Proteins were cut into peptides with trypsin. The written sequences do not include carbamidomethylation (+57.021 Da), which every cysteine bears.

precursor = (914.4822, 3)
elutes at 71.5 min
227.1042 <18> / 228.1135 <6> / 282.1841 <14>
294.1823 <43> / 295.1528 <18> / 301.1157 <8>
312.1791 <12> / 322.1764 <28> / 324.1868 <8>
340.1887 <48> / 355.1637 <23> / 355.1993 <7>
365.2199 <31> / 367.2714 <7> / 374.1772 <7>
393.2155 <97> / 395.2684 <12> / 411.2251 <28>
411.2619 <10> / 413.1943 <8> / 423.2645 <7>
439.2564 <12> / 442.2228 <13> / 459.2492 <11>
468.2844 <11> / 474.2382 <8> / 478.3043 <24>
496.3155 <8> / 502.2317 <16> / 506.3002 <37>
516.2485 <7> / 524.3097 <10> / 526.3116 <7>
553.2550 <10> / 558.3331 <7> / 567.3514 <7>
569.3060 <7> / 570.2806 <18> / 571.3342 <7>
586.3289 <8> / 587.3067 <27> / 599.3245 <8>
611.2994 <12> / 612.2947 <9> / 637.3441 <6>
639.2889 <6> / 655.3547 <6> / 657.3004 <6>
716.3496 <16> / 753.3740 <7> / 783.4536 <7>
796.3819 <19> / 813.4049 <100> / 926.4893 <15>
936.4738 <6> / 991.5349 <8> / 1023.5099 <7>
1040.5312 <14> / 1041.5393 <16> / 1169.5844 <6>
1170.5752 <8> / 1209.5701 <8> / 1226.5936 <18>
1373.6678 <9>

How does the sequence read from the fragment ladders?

The neutral mass of the precursor (m/z 914.4822, 3+) is 2740.425 Da.

From a start of water plus a proton (19.018), the y ions read from the C-terminal end:
y2 312.1791: +293.1613 = tentatively H + R, order unknown
y3 459.2492: +147.0701 = F
y4 587.3067: +128.0575 = Q
y5 716.3496: +129.0429 = E
y6 813.4049: +97.0553 = P
y7 926.4893: +113.0844 = L/I
y8 1040.5312: +114.0419 = N
y9 1169.5844: +129.0532 = E
y10 1226.5936: +57.0092 = G
y11 1373.6678: +147.0742 = F
End of the y ladder to MH+: 1367.76 = a stretch of undetermined residues

b series, reading in from the N-terminus, initial value a proton (1.007):
b2 227.1042: +226.0969 = tentatively E + P, order unknown
b3 340.1887: +113.0845 = L/I
b4 411.2251: +71.0364 = A
b5 524.3097: +113.0846 = L/I
b6 655.3547: +131.0450 = M
b7 783.4536: +128.0989 = K

The complement of y 1373.6678 lies 585.32 from b 783.4536: a stretch of undetermined residues

Sequence with mass gaps: [226.0969 Da]LALMK[585.32 Da]FGENLPEQF[293.1613 Da]. Read L as L or I.

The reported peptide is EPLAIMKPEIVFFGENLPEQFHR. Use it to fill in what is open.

The gap of 226.0969 is EP, calculated 226.095.
The gap of 585.32 is PEIVF, calculated 585.316.
The gap of 293.1613 is HR, calculated 293.160.
Whole peptide: calculated 2740.405 Da, measured 2740.425.

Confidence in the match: 0.99
Fragment annotation:
y6 813.40
b4-H2O 393.22
b3 340.19
b5-H2O 506.30
b4 411.23
b3-H2O 322.18
y4 587.31
int(PEQ) 355.16
y6-NH3 796.38
y4-NH3 570.28
y2-NH3 295.15
y10 1226.59
b2 227.10
int(PEQF) 502.23
y5 716.35
y8 13C 1041.54
y7 926.49
y8 1040.53
int(PLA) 282.18
y3-NH3 442.22
int(PLAI) 395.27
int(PEIV) 439.26
y2 312.18
y3 459.25
int(KPEI) 468.28
b5 524.31
y11 1373.67
int(GEN) 301.12
b9-H2O 991.53
a5 496.32
int(PEIVF) 586.33
y10-NH3 1209.57
int(QFH) 413.19
int(PLAIM) 526.31
y8-NH3 1023.51
int(KPE) 355.20
b7 783.45
y9 1169.58
b6 655.35
int(PEQFH) 639.29
b6-H2O 637.34